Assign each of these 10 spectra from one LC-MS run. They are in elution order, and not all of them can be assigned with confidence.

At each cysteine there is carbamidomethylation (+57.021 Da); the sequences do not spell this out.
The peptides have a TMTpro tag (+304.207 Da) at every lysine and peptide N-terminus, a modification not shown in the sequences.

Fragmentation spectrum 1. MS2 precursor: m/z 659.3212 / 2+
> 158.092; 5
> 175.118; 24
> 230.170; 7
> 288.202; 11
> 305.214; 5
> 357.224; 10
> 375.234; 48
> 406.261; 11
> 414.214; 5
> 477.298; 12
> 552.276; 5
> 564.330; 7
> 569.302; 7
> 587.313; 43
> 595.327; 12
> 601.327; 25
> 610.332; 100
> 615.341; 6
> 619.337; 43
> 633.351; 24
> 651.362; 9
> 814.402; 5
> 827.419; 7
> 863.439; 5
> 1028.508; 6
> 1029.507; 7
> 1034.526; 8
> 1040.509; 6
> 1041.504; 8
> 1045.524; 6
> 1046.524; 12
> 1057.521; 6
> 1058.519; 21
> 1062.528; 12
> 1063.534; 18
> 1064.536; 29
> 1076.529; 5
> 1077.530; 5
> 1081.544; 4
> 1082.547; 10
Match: TASS[Phospho]PDSLR (confidence 0.90) / TASSPDS[Phospho]LR (confidence 0.10)
Theoretical neutral mass: 1316.6298 Da
Bond coverage: 7 of 8
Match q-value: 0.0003
Order taken from the database: P5-D6
Fragment ions (best match):
ion	m/z
y1	175.12
y2	288.20
y3	375.23
y5	587.31
b1	406.26
b2	477.30
b3	564.33
y1-NH3	158.09
y3-H2O	357.22
y5-H2O	569.30
y8-H3PO4	814.40
b4-H3PO4	633.35
prec-H3PO4^2	610.33
whole tag	305.21

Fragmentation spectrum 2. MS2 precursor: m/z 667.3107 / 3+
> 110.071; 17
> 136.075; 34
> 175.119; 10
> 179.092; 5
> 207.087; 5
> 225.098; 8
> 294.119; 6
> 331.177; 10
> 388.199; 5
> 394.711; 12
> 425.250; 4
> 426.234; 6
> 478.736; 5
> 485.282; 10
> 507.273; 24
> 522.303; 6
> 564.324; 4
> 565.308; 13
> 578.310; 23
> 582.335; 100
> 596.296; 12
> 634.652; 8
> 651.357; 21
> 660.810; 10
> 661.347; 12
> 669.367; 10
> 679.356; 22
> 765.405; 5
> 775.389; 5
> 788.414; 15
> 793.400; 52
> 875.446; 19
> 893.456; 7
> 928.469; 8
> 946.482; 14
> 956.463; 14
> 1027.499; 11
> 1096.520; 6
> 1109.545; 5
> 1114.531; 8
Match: SDATNYASHS[Phospho]PPVNR (confidence 0.99)
Theoretical neutral mass: 1998.9121 Da
Bond coverage: 10 of 14
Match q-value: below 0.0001
From protein: AMSH-like protease (STAMBPL1, Q96FJ0)
Order taken from the database: S1-D2, H9-S10, P12-N14
Fragment ions:
ion	m/z
y1	175.12
y4	485.28
y5	582.34
b2	507.27
b3	578.31
b4	679.36
b5	793.40
b6	956.46
b7	1027.50
b8	1114.53
y5-NH3	565.31
y6-H3PO4	651.36
y7-H3PO4	788.41
y7-H3PO4^2	394.71
y8-H3PO4	875.45
y9-H3PO4	946.48
y10-H3PO4	1109.55
b4-H2O	661.35
b5-H2O	775.39
b8-H2O	1096.52
b10-H3PO4^2	660.81
a5	765.41
a6	928.47
prec-H3PO4^3	634.65
int. SH-H2O	207.09
int. SH	225.10
imm H	110.07
imm Y	136.08

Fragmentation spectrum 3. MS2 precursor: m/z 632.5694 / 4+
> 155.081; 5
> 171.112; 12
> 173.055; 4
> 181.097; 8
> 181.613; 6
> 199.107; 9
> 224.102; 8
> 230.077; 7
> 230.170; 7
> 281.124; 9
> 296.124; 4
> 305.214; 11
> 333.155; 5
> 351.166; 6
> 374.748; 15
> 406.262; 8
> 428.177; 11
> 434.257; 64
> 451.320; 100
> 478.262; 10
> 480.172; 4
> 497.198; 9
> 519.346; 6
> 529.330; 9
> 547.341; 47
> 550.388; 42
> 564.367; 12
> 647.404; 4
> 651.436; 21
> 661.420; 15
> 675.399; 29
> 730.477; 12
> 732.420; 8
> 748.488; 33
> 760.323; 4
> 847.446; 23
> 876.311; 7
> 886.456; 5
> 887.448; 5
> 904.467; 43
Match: ELQGDGPPSS[Phospho]PTNDPTVK (confidence 0.70) / ELQGDGPPS[Phospho]SPTNDPTVK (confidence 0.20) / ELQGDGPPSSPT[Phospho]NDPTVK (confidence 0.10)
From protein: Chromodomain-helicase-DNA-binding protein 3 (CHD3, Q12873)
Fragment ions (best match):
ion	m/z
y1	451.32
y2	550.39
y3	651.44
y4	748.49
y4^2	374.75
b1	434.26
b2	547.34
b3	675.40
b4	732.42
b5	847.45
b6	904.47
y4-H2O	730.48
b2-H2O	529.33
b6-H2O	886.46
b6-NH3	887.45
a1	406.26
a2	519.35
a3	647.40
int. GP	155.08
int. PT-CO	171.11
int. GD	173.06
int. PT-H2O	181.10
int. PT	199.11
int. ND	230.08
int. PTND	428.18
whole tag	305.21

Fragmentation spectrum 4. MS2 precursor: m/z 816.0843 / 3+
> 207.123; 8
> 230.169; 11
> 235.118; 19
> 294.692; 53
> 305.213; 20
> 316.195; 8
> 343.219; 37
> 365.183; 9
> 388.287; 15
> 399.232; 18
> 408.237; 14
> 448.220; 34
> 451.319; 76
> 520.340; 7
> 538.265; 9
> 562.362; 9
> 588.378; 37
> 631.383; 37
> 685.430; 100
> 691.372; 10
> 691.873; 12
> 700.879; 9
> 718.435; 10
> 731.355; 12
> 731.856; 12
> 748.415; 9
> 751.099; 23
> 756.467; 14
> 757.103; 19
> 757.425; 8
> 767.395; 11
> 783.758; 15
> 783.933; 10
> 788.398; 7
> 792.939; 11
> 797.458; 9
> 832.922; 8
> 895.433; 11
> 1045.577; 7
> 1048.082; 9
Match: TRS[Phospho]PS[Phospho]PTLGESLAPHK (confidence 0.80) / TRS[Phospho]PSPTLGES[Phospho]LAPHK (confidence 0.05)
From protein: Pleckstrin homology-like domain family B member 1 (PHLDB1, Q86UU1)
Fragment ions (best match):
ion	m/z
y1	451.32
y2	588.38
y2^2	294.69
y3	685.43
y3^2	343.22
y4	756.47
b2	562.36
b3^2	365.18
b3-H3PO4	631.38
b3-H3PO4^2	316.20
b5-H3PO4	895.43
b5-H3PO4^2	448.22
int. PH-CO	207.12
int. PH	235.12
whole tag	305.21

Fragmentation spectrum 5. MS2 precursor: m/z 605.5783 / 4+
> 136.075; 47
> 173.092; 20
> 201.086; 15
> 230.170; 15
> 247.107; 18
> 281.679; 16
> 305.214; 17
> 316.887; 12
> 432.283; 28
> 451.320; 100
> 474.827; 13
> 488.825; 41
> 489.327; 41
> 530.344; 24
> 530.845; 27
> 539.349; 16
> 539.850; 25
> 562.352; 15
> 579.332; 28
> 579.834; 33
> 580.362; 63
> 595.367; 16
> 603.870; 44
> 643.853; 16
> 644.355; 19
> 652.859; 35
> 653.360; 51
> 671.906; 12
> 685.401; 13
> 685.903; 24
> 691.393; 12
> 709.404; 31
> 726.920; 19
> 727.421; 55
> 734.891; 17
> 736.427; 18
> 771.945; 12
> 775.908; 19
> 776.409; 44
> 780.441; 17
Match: KGS[Phospho]ITEYTAAEEK (confidence 0.99)
Theoretical neutral mass: 2418.2865 Da
Bond coverage: 5 of 12
From protein: BCL2/adenovirus E1B 19 kDa protein-interacting protein 2 (BNIP2, Q12982)
Order taken from the database: K1-E6, Y7-A9
Fragment ions:
ion	m/z
y1	451.32
y2	580.36
y3	709.40
y4	780.44
b6^2	652.86
y2-H2O	562.35
y2-H2O^2	281.68
y3-H2O	691.39
b3-H3PO4^2	432.28
b4-H3PO4^2	488.83
b5-H3PO4^2	539.35
b5-H2O^2	579.33
b6-H3PO4^2	603.87
b6-H2O^2	643.85
b7-H3PO4^2	685.40
b8-H2O^2	775.91
int. TA	173.09
int. AE	201.09
imm Y	136.08
whole tag	305.21
b4-H3PO4^2+i	489.33
b5-H2O^2+i	579.83
b6-H2O^2+i	644.36
b6^2+i	653.36

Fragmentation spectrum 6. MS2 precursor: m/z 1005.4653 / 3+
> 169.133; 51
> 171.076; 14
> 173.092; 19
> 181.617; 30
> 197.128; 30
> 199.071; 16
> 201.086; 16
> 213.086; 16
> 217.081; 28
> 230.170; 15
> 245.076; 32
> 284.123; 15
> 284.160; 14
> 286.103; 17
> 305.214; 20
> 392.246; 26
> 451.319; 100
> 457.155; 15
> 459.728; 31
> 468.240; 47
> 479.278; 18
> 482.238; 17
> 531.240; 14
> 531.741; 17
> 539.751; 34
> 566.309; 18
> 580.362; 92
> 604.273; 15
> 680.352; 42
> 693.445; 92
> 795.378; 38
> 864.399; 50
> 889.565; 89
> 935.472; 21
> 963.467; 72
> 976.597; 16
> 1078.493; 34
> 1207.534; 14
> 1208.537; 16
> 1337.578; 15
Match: SSSNDS[Phospho]VDEETAESDTSPVLEK (confidence 0.99)
Theoretical neutral mass: 3013.3786 Da
Bond coverage: 10 of 21
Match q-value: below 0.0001
From protein: Protein SCAF11 (SCAF11, Q99590)
Order taken from the database: S6-T16, P18-V19
Fragment ions:
ion	m/z
y1	451.32
y2	580.36
y3	693.45
y5	889.57
y6	976.60
b1	392.25
b2	479.28
b3	566.31
b4	680.35
b5	795.38
b6-H3PO4	864.40
b7-H3PO4	963.47
b8-H3PO4	1078.49
b9-H3PO4	1207.53
int. PV-CO	169.13
int. TA	173.09
int. PV	197.13
int. ES-H2O	199.07
int. AE	201.09
int. ES	217.08
int. DE	245.08
int. SPV	284.16
whole tag	305.21
b9-H3PO4+i	1208.54

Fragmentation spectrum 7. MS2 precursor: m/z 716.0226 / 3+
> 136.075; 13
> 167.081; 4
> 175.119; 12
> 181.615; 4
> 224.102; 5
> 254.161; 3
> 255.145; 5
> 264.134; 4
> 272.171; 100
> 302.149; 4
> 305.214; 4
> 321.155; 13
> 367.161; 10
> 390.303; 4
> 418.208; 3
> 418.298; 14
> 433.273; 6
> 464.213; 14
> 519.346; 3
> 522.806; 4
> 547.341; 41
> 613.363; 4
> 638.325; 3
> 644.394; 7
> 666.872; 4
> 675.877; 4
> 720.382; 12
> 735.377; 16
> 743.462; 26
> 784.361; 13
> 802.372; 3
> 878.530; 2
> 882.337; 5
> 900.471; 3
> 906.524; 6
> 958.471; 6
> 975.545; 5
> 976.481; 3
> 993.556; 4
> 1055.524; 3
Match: LEPVYSPPGS[Phospho]PPPGDPR (confidence 0.90) / LEPVYS[Phospho]PPGSPPPGDPR (confidence 0.05)
Theoretical neutral mass: 2145.0468 Da
Bond coverage: 10 of 16
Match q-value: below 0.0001
From protein: Ribosomal protein S6 kinase alpha-4 (RPS6KA4, O75676)
Order taken from the database: P7-S10, P12-D15
Fragment ions (best match):
ion	m/z
y1	175.12
y2	272.17
y6	638.33
y7	735.38
b1	418.30
b2	547.34
b3	644.39
b4	743.46
b5	906.52
b6	993.56
y2-H2O	254.16
y2-NH3	255.15
y10-H3PO4	958.47
y11-H3PO4	1055.52
b6-H2O	975.55
a1	390.30
a2	519.35
a5	878.53
int. PPGD	367.16
int. PPPGD	464.21
imm Y	136.08
whole tag	305.21

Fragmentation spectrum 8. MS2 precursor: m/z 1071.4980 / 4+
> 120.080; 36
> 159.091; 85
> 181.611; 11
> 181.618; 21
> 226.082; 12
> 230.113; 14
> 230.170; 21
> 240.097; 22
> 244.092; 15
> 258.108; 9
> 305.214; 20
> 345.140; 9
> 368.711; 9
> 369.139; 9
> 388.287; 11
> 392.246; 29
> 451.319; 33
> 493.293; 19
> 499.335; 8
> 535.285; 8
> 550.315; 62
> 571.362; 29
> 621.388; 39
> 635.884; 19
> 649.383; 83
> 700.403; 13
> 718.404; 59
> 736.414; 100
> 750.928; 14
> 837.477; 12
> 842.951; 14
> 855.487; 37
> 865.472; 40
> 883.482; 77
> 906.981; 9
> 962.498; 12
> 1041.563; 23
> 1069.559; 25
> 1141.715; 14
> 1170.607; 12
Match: STGVSFWTQDSDENEQEQQS[Phospho]DTEEGSNKK (confidence 0.95)
Theoretical neutral mass: 4281.9645 Da
Bond coverage: 14 of 28
From protein: Protein phosphatase 1 regulatory subunit 12A (PPP1R12A, O14974)
Order taken from the database: Q9-D21, G25-S26, N27-K28
Fragment ions:
ion	m/z
y1	451.32
y3^2	499.34
y5	1141.72
y5^2	571.36
y6^2	635.88
y7^2	700.40
y8^2	750.93
b1	392.25
b2	493.29
b3	550.32
b4	649.38
b5	736.41
b6	883.48
b7	1069.56
b8	1170.61
y10-H3PO4^2	842.95
y11-H3PO4^2	906.98
b5-H2O	718.40
b6-H2O	865.47
a4	621.39
a6	855.49
a7	1041.56
int. TQ	230.11
int. EQ-H2O	240.10
int. QD	244.09
int. EQ	258.11
int. TQD	345.14
imm F	120.08
imm W	159.09
whole tag	305.21

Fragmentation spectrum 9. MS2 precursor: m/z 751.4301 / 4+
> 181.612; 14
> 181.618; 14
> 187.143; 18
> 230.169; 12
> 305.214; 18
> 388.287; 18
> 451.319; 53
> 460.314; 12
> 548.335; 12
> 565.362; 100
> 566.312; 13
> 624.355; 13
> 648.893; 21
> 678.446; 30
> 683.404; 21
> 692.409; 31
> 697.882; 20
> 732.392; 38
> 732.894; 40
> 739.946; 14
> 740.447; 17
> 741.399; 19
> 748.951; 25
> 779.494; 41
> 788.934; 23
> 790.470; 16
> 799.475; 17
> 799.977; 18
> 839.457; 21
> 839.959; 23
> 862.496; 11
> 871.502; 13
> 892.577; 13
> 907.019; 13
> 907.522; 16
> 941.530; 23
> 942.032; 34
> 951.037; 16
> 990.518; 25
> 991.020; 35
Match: KLS[Phospho]FTESLTSGASLLTLNK (confidence 0.98)
Theoretical neutral mass: 3001.6922 Da
Bond coverage: 7 of 18
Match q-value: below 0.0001
From protein: Nuclear factor NF-kappa-B p105 subunit (NFKB1, P19838)
Order taken from the database: K1-E6, L8-L14
Fragment ions:
ion	m/z
y1	451.32
y2	565.36
y3	678.45
y4	779.49
y5	892.58
b6^2	697.88
b7^2	741.40
y2-NH3	548.34
b3-H3PO4^2	460.31
b5-H2O^2	624.36
b6-H3PO4^2	648.89
b7-H3PO4^2	692.41
b7-H2O^2	732.39
b8-H3PO4^2	748.95
b8-H2O^2	788.93
b9-H3PO4^2	799.48
b9-H2O^2	839.46
b11-H3PO4^2	871.50
b12-H3PO4^2	907.02
b13-H2O^2	990.52
whole tag	305.21
b7-H2O^2+i	732.89
b9-H3PO4^2+i	799.98
b9-H2O^2+i	839.96
b12-H3PO4^2+i	907.52
b13-H2O^2+i	991.02

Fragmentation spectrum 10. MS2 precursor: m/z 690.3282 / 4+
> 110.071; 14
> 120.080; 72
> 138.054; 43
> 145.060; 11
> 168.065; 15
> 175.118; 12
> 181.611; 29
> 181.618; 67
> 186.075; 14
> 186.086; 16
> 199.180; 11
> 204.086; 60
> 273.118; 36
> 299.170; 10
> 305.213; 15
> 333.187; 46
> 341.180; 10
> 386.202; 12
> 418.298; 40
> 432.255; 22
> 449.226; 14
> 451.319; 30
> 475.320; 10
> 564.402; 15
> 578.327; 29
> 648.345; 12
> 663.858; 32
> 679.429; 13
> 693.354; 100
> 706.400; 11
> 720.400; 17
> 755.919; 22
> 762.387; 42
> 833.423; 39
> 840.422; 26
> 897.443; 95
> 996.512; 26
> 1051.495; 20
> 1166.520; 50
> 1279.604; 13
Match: LCDFGVSGQLIDSMANS[Phospho]FVGTR (confidence 0.99)
Theoretical neutral mass: 2757.2828 Da
Bond coverage: 9 of 21
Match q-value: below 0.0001
Order taken from the database: S7-F18, G20-T21
Fragment ions:
ion	m/z
y1	175.12
y3	333.19
y4	432.26
b1	418.30
b2	578.33
b3	693.35
b4	840.42
b5	897.44
b6	996.51
y6-H3PO4	648.35
y7-H3PO4	762.39
y8-H3PO4	833.42
y10-H3PO4	1051.50
y11-H3PO4	1166.52
y12-H3PO4	1279.60
int. SG	145.06
int. GQ	186.09
int. SGQ	273.12
int. GQL	299.17
int. SGQL	386.20
imm F	120.08
whole tag	305.21

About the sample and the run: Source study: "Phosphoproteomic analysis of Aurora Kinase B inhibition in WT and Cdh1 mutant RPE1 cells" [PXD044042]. The biological source of the sample is Homo sapiens. Enzymatic digestion was performed using trypsin. MS instrument: Orbitrap Eclipse | fragmentation: HCD.